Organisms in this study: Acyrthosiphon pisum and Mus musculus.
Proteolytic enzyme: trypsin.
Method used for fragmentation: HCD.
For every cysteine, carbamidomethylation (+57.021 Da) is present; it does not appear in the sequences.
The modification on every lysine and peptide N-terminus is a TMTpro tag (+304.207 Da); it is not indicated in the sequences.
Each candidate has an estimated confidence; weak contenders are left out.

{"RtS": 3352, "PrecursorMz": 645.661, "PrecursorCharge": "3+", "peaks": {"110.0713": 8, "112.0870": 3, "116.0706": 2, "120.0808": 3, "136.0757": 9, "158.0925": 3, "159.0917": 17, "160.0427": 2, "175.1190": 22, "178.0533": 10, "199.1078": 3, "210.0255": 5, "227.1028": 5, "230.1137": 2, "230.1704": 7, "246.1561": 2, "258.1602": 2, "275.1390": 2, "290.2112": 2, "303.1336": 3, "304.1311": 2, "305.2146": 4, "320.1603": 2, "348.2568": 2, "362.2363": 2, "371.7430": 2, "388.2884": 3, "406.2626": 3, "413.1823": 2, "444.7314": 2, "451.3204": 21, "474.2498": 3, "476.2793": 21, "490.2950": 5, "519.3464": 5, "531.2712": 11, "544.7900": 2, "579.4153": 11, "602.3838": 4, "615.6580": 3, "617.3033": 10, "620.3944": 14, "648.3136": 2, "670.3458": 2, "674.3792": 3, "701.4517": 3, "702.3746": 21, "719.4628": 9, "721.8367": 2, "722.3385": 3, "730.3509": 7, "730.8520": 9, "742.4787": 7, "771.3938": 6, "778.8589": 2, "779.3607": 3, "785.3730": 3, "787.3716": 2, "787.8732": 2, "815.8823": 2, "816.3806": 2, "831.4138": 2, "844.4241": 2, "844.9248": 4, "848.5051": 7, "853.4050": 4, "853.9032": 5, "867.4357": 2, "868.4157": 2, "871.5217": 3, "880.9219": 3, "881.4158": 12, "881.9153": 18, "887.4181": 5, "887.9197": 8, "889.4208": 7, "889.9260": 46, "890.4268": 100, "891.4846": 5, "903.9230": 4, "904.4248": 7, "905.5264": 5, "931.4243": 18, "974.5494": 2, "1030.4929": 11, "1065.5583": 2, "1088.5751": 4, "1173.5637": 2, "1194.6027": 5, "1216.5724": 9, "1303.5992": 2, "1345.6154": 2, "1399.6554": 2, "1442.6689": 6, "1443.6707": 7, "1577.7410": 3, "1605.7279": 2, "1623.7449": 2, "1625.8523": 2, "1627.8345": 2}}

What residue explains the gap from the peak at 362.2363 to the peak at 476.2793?
They sit 114.0430 apart, and that matches asparagine (N) (residue mass 114.0429).

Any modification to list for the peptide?
Nope.

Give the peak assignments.
175.1190 y1, 246.1561 y2, 474.2498 y4, 531.2712 y5, 617.3033 y10^2, 730.3509 y12^2, 787.3716 y13^2, 362.2363 b1, 476.2793 b2, 702.3746 b4, 158.0925 y1-NH3, 670.3458 y6-NH3, 771.3938 y7-NH3, 931.4243 y8-NH3, 1030.4929 y9-NH3, 1216.5724 y10-NH3, 1345.6154 y11-NH3, 1442.6689 y12-NH3, 721.8367 y12-NH3^2, 778.8589 y13-NH3^2, 674.3792 a4, 413.1823 internal PEW, 112.0870 imm R-NH3, 159.0917 imm W, 305.2146 whole tag, 722.3385 y12-NH3^2 13C, 730.8520 y12^2 13C, 779.3607 y13-NH3^2 13C, 787.8732 y13^2 13C, 1443.6707 y12-NH3 13C

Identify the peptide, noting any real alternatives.
  GNPEWVCTRGPMAR, probability 0.99

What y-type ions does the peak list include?
y1, y2, y4, y5, y10, y12 and y13.

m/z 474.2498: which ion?
At m/z 474.2498: y4, corresponding to the last 4 residues (PMAR), charge 1+.

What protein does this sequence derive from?
Semaphorin-4A (Sema4a, Q62178, Mus musculus), residues 540 to 553.

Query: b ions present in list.
b1, b2 and b4.